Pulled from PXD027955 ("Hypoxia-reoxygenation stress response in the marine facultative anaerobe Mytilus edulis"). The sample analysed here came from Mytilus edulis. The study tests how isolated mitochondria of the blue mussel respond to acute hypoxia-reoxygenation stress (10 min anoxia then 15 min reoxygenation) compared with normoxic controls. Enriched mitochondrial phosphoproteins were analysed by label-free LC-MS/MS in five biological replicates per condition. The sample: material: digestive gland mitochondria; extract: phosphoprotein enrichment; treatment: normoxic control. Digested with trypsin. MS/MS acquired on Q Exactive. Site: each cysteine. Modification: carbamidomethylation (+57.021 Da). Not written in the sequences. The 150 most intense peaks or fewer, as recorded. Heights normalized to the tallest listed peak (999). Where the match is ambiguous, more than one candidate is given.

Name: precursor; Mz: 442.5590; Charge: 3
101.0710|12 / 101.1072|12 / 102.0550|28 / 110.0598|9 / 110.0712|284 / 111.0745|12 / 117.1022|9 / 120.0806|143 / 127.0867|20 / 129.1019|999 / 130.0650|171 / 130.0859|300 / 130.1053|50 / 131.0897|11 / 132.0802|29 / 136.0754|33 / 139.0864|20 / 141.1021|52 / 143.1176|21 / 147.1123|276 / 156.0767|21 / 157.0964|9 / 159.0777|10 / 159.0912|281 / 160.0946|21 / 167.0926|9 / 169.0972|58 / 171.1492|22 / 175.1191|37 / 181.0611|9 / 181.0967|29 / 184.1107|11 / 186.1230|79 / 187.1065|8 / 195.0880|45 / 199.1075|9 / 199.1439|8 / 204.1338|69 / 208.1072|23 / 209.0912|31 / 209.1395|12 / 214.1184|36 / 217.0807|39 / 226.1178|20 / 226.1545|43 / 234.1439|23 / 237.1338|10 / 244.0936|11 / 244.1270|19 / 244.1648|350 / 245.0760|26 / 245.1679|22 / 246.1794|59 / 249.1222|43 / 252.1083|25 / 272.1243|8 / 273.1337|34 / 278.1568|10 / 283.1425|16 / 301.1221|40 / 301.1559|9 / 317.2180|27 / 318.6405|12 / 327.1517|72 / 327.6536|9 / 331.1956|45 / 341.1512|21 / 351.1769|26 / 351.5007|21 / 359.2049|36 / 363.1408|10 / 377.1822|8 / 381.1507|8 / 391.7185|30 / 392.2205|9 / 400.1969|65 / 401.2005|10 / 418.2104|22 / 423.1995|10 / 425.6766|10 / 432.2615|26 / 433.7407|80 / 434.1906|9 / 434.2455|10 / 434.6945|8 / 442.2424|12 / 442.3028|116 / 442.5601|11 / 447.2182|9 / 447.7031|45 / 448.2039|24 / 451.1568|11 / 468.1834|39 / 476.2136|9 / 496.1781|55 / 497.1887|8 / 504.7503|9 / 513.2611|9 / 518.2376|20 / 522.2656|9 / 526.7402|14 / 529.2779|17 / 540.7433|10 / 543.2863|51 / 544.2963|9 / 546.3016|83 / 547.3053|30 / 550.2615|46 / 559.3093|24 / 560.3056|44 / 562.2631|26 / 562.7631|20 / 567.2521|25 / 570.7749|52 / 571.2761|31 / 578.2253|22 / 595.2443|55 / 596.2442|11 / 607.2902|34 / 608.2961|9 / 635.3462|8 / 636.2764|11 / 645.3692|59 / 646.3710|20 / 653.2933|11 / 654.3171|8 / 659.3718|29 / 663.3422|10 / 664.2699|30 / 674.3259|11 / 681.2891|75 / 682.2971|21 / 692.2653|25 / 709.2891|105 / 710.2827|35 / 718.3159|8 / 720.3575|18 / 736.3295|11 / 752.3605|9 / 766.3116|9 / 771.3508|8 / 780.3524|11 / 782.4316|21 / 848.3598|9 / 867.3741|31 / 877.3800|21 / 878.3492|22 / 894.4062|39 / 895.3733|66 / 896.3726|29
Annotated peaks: immonium K (101.1072), immonium E (102.0550), immonium H (110.0712), immonium H M+1 (111.0745), y1-H2O (129.1019), y1-NH3 (130.0859), y1-H2O M+1 (130.1053), y1-NH3 M+1 (131.0897), y1 (147.1123), immonium W (159.0912), immonium W M+1 (160.0946), b2-NH3 (169.0972), b2 (186.1230), y2 (246.1794), b3-H2O (283.1425), b6(2+) (341.1512), internal-NHV (351.1769), internal-ENH-H2O (363.1408), internal-ENH (381.1507), y6(2+) (391.7185), y6(2+) M+1 (392.2205), internal-VNW (400.1969), internal-VNW M+1 (401.2005), y3 (432.2615), precursor(3+) (442.5601), b8(2+) (447.7031), b8(2+) M+1 (448.2039), internal-DENH (496.1781), y8-NH3(2+) (504.7503), y8(2+) (513.2611), y4-NH3 (529.2779), b9(2+) (540.7433), y4 (546.3016), y4 M+1 (547.3053), y9-NH3(2+) (562.2631), y9-NH3(2+) M+1 (562.7631), y9(2+) (570.7749), y9(2+) M+1 (571.2761), y5 (645.3692), y5 M+1 (646.3710), a6 (653.2933), b6-NH3 (664.2699), b6 (681.2891), b6 M+1 (682.2971), b7 (780.3524), y6 (782.4316), b8-NH3 (877.3800), b8 (894.4062)
ID: GKDENHVNWVK
Estimated probability: 0.99
Not ruled out: none found
Mods: none; Formula: C58H88N18O18; Calculated mass: 1324.6524 Da; Error: +2.1 ppm; Backbone bonds with an ion: 8 of 10; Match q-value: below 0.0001; Source protein: CAP1_2 (MEDL_35363, A0A8S3SJS5); Species: Mytilus edulis; Order taken from the database: G1-K2, E4-N5